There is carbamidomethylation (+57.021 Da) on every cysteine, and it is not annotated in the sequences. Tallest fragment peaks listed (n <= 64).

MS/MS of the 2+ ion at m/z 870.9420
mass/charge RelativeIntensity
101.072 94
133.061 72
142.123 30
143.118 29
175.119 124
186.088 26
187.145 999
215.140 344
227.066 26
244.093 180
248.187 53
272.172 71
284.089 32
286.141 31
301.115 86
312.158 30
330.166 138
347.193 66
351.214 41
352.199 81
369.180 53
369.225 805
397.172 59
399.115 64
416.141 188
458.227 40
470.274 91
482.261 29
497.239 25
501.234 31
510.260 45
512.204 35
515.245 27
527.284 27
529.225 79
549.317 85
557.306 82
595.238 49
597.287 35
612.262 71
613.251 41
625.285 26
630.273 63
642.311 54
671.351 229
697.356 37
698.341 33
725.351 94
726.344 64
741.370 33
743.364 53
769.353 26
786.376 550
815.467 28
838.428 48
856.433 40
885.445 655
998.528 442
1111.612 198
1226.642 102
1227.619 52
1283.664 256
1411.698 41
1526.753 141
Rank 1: TIDQGDLLVDNSTPPR
P(correct): 0.99
Molecular formula: C73H121N21O28
Monoisotopic mass: 1739.8690 Da
Precursor error: +0.3 ppm
Share of listed intensity explained: 84%
Backbone bonds with an ion: 14 of 15
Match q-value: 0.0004
Observed mass: 1739.869 Da
Order not fixed by the main ion series: T1-I2
Interpreted peaks: immonium Q = 101.072, y1 = 175.119, internal QG = 186.088, a2 = 187.145, b2 = 215.140, internal DQ = 244.093, y2 = 272.172, internal GDL = 286.141, internal DQG = 301.115, b3-18 = 312.158, b3 = 330.166, y3-18 = 351.214, y3-17 = 352.199, y3 = 369.225, internal DQGD = 416.141, b4 = 458.227, y4 = 470.274, b5-18 = 497.239, b5 = 515.245, y5 = 557.306, b6-18 = 612.262, b6-17 = 613.251, b6 = 630.273, y6 = 671.351, y13-18^2 = 697.356, b7-18 = 725.351, b7 = 743.364, y7-17 = 769.353, y7 = 786.376, b8-18 = 838.428, y8 = 885.445, y9 = 998.528, y10 = 1111.612, y11 = 1226.642, y12 = 1283.664, y14 = 1526.753

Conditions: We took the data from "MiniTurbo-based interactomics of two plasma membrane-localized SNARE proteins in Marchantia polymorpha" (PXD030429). The sample was sourced from Marchantia polymorpha. The study sets up miniTurbo-based proximity biotin labelling in the liverwort Marchantia polymorpha, using the plasma membrane SNARE proteins MpSYP12A and MpSYP13B as baits. Streptavidin pulldowns are compared with a Myc co-immunoprecipitation approach to identify candidate interactors of each SNARE. The protein sample was treated with trypsin for digestion. The mass spectrometer used was Q Exactive, with HCD as the fragmentation method.